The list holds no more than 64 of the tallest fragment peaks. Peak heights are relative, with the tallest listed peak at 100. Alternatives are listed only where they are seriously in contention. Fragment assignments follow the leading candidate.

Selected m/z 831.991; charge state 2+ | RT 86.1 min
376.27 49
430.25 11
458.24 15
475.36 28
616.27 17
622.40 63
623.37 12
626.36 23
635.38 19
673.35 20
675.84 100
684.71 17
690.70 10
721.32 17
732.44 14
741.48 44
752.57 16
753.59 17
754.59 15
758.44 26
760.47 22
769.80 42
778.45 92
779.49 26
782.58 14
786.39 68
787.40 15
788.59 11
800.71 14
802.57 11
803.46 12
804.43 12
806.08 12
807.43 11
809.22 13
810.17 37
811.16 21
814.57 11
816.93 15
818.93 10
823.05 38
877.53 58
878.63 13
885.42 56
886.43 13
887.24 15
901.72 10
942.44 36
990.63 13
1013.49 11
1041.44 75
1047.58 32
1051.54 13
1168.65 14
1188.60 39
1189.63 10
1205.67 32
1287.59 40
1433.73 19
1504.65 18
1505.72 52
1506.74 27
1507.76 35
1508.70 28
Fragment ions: 778.45: y5, 1041.44: b8, 786.39: b5, 622.40: y3, 877.53: y6, 885.42: b6, 376.27: y1, 1287.59: b10, 1188.60: b9, 823.05: precursor-H2O++, 942.44: b7, 1047.58: y8, 1205.67: y10, 475.36: y2, 779.49: y5 isotope, 760.47: y5-H2O, 673.35: b4, 721.32: y4, 616.27: b3, 458.24: b1 or y2-NH3, 787.40: b5 isotope, 990.63: y7, 886.43: b6 isotope, 878.63: y6 isotope, 623.37: y3 isotope, 1013.49: a8, 430.25: a1, 1189.63: b9 isotope
Likeliest peptide: (+229.16)-C(+125.05)GTGIVGVFVK(+229.16) (confidence 99%)
Modified residues: a TMT 6/10/11-plex tag on the N-terminus, N-ethylmaleimide on C1 and a TMT 6/10/11-plex tag on K11; Molecular formula: C71[13C]8H129N15[15N]2O19S; Monoisotopic mass: 1661.9580 Da; Matched intensity: 54%; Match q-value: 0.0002; Source protein: PDZ and LIM domain protein 1 (Pdlim1, O70400); Position in protein: 261-271; Species: Mus musculus; Observed mass: 1661.967 Da; Residues the ladder does not order: G2-T3

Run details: Organism: Mus musculus. The peptides come from proteins digested with trypsin. For these measurements the instrument was LTQ Orbitrap Velos and fragmentation was done by CID. Fragment m/z values are accurate only to about 0.5.